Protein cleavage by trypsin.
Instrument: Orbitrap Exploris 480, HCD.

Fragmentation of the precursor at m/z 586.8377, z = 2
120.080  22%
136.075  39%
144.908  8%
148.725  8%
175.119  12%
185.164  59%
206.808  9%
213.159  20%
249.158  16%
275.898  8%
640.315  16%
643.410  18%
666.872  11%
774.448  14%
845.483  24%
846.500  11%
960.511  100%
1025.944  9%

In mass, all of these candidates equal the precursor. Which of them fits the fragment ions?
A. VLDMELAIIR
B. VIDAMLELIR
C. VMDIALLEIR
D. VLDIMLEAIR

It's B: VIDAMLELIR. Looking at matched b and y ions, we get 4 for A, 6 for B, 2 for C and 4 for D.

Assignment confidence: 0.99
Peak assignments: 175.119 y(1), 185.164 a(2), 213.159 b(2), 643.410 y(5), 774.448 y(6), 845.483 y(7), 960.511 y(8)